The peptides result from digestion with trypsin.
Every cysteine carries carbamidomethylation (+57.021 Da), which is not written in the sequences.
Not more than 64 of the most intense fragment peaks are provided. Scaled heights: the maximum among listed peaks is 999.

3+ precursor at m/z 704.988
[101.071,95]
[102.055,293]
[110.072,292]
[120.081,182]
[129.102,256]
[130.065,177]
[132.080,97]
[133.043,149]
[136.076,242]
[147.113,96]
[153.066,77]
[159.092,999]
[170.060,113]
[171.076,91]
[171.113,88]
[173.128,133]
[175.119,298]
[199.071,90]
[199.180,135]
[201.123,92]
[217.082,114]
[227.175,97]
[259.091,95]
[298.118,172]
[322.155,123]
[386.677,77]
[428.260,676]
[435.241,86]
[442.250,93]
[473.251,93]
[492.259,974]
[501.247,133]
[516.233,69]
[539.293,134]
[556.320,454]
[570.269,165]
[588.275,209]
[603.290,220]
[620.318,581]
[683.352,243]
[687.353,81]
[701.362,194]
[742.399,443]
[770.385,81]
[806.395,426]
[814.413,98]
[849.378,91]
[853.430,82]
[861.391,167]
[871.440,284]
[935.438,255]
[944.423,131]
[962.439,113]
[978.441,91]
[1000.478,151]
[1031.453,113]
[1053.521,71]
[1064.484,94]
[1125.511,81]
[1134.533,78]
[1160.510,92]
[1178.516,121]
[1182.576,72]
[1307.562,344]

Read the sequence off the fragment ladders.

Precursor at m/z 704.988 and 3+, hence neutral mass 2111.942 Da.

Here is the y series, read from the C-terminus and starting from water plus a proton (19.018):
y1 175.119: +156.101 = R
y2 322.155: +147.036 = M(+15.99)
y3 435.241: +113.086 = L/I
y4 492.259: +57.018 = G
y5 620.318: +128.059 = Q
y6 806.395: +186.077 = W
y7 935.438: +129.043 = E
y8 1064.484: +129.046 = E
Delta mass, final y ion to intact peptide (MH+): 1048.47 = a gap that this step does not resolve

Take a proton (1.007) as the start and read the b series from the N-terminus:
b2 201.123: +200.116 = a gap, perhaps L/I + S, or T + V
b4 501.247: +300.124 = a gap, perhaps H + Y, or N + W
b5 588.275: +87.028 = S
b6 701.362: +113.087 = L/I
b7 861.391: +160.029 = C(+57.02)
b8 962.439: +101.048 = T
b10 1178.516: +216.077 = a gap, perhaps D + T, or E + S
b11 1307.562: +129.046 = E

From b 962.439, y 1064.484 and the neutral mass: 87.03 = S

Result: (200.116 Da)(300.124 Da)SLCTSEEWQGLM(+15.99)R, incomplete where a mass is shown. L stands for leucine or isoleucine, which have the same mass.

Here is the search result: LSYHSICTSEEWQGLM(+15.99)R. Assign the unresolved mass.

Gap 200.116 -> LS (200.116)
Gap 300.124 -> YH (300.122)
Calculated mass 2111.940 Da; observed 2111.942 Da.

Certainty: 0.99
Peak annotations:
* 159.09 = imm. W
* 492.26 = y4+
* 428.26 = y4-CH4SO+
* 620.32 = y5+
* 556.32 = y5-CH4SO+
* 742.40 = y6-CH4SO+
* 806.40 = y6+
* 1307.56 = b11+
* 175.12 = y1+
* 102.06 = imm. E
* 110.07 = imm. H
* 871.44 = y7-CH4SO+
* 935.44 = y7+
* 683.35 = b6-H2O+
* 136.08 = imm. Y
* 603.29 = y5-NH3+
* 588.28 = b5+
* 701.36 = b6+
* 861.39 = b7+
* 570.27 = b5-H2O+
* 1000.48 = y8-CH4SO+
* 133.04 = imm. C(cam)
* 501.25 = b4+
* 173.13 = a2+
* 944.42 = b8-H2O+
* 322.16 = y2+
* 1178.52 = b10+
* 217.08 = int SE
* 962.44 = b8+
* 1031.45 = b9-H2O+
* 259.09 = int EE
* 101.07 = imm. Q
* 1064.48 = y8+
* 473.25 = a4+
* 1160.51 = b10-H2O+
* 201.12 = b2+
* 199.07 = int SE-H2O
* 171.11 = int GL
* 435.24 = y3+
* 153.07 = y2-NH3++
* 516.23 = b9-H2O++